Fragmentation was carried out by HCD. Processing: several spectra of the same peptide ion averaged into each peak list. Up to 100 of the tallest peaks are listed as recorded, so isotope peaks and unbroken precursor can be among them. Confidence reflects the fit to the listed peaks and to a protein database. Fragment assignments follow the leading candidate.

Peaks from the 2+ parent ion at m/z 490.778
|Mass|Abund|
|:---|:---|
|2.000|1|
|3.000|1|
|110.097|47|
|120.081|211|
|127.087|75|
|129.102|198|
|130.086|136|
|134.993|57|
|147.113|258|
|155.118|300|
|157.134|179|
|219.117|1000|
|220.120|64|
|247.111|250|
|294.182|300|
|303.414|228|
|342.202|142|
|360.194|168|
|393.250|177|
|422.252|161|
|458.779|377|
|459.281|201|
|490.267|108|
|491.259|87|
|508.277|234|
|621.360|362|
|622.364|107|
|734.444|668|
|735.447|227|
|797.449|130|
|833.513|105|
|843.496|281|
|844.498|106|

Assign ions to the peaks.
120.08 (imm. F), 129.10 (y1-H2O+), 130.09 (y1-NH3+), 147.11 (y1+), 219.12 (a2+), 220.12 (a2+ isotope), 247.11 (b2+), 294.18 (y2+), 342.20 (internal-LID), 360.19 (b3+), 393.25 (y3+), 458.78 (parent-CH4SO++), 459.28 (parent-CH4SO++ isotope), 490.27 (y4-H2O+), 508.28 (y4+), 621.36 (y5+), 622.36 (y5+ isotope), 734.44 (y6+), 735.45 (y6+ isotope), 833.51 (y7+)

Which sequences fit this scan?
M[Oxidation]VLIDVFK
Confidence: firm, 99%

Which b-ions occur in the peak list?
b2 and b3.